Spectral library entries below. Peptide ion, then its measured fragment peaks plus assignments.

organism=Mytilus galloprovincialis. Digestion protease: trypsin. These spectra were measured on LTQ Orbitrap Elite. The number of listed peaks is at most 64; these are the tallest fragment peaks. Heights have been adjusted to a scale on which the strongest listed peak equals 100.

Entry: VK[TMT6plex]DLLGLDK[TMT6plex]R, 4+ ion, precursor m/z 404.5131
143.1179   12, 171.1132   6, 175.1192   13 y(1), 183.1129   4, 201.1235   30,
229.1187   7, 230.1704   89 whole tag, 251.2476   44, 255.2610   43, 259.2750   50,
313.2438   3, 328.6520   3, 330.2708   28, 358.2640   4, 374.2512   5,
376.2514   5, 376.2767   3, 386.2605   50, 457.3345   19 b(2), 465.8003   4 y(6)++,
473.2923   41, 477.3125   3, 500.3766   5, 501.2858   5, 515.3523   7 y(2)-NH3,
522.3445   3 y(7)++, 572.3615   100 b(3), 583.5707   3, 586.3788   6 internal-K[TMT6plex]DL, 614.3719   3,
630.3795   13 y(3)-NH3, 659.3832   3, 660.3804   8, 685.4484   9 b(4), 749.4927   9,
772.4670   5, 773.4703   21, 775.4745   10, 800.4795   17 y(5)-NH3, 817.5076   10 y(5),
886.5497   6, 889.5565   5, 890.9916   3, 949.5966   3, 975.9605   3,
984.5671   5, 1001.5691   5, 1004.5889   3, 1061.5687   4, 1148.4846   4,
1266.0555   3, 1274.3057   3, 1287.2933   3, 1329.3247   4, 1335.5867   5,
1352.2544   4, 1378.1021   5, 1423.0320   4, 1437.3738   4, 1450.2954   3,
1478.4993   4, 1502.8000   3, 1516.7156   4, 1560.1532   4
Estimated confidence: 99%

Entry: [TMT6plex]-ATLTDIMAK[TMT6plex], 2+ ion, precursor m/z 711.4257
110.0706   11, 120.0807   9, 136.0756   3, 167.0815   3, 175.1191   5,
188.1601   7, 230.1705   66 whole tag, 248.1813   8, 251.2479   84, 257.2555   99,
261.2684   100, 273.2130   11 a(1), 301.2073   12 b(1), 301.2441   3, 313.2437   3,
330.2693   4, 336.9185   3, 358.2294   3, 358.4532   2, 374.2603   4 a(2),
376.2759   22 y(1), 384.9587   3, 386.2595   4, 402.2545   13 b(2), 429.0879   3,
447.3113   10 y(2), 473.3321   4, 479.1441   3, 487.3438   4 a(3), 515.3398   6 b(3),
539.3309   3, 553.9766   5, 578.3519   10 y(3), 611.1363   3, 615.3586   3,
654.8427   3, 666.2673   3, 691.4384   9 y(4), 731.4134   52 b(5), 768.2636   4,
806.4655   7 y(5), 825.1791   4, 844.4973   15 b(6), 856.3509   3, 905.5188   4,
907.5108   9 y(6), 908.2256   4, 975.5415   15 b(7), 1020.5956   6 y(7), 1054.3646   4,
1072.0776   4, 1074.5925   4, 1101.8777   4, 1121.6433   6 y(8), 1163.3044   5,
1192.6708   6, 1209.8101   5, 1263.7046   11, 1264.7223   20, 1265.7158   41,
1268.7007   4, 1349.3721   5, 1368.7635   4, 1383.6854   6
Estimated confidence: 99%